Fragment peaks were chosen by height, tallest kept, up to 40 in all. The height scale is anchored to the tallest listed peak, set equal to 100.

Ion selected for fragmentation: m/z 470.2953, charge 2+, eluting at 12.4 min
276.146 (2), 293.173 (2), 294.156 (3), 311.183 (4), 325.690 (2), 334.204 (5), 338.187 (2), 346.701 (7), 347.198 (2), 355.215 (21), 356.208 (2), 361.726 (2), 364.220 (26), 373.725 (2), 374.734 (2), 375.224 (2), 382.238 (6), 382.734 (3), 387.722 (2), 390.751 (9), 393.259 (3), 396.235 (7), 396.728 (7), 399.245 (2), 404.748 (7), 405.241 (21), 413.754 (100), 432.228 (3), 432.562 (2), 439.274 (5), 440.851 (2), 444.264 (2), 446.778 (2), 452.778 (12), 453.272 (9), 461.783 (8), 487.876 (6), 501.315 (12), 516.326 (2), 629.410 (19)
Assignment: GPRKGGRVI (prob. 99%)
Mass error: -1.4 ppm
Backbone bonds with an ion: 5 of 8
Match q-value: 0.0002
Taxon: Homo sapiens
Order not fixed by the main ion series: G1-P2, G5-R7
Ion assignments:
| m/z | ion |
|---|---|
| 355.215 | b7^2 |
| 629.410 | y6 |
| 501.315 | y5 |
| 461.783 | precursor-NH3^2 |
| 404.748 | b8^2 |
| 346.701 | b7-NH3^2 |
| 396.235 | b8-NH3^2 |
| 439.274 | b4 |
| 311.183 | b3 |
| 294.156 | b3-NH3 |
| 393.259 | y7^2 |
| 399.245 | internal RKGG |
| 293.173 | b3-H2O |

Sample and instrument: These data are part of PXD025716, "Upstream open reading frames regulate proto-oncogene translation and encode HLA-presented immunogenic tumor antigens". Sample source (organism): Homo sapiens. Conditions of this sample: material: CD34-enriched hematopoietic progenitor cells from mobilized blood; clinical group: benign (no hematological malignancy); extract: HLA class I peptides (W6/32 immunoaffinity); method: nano-LC-MS/MS, Orbitrap Fusion Lumos, CID, positive. Protease treatment was omitted before the peptides were measured. Frag. method: CID.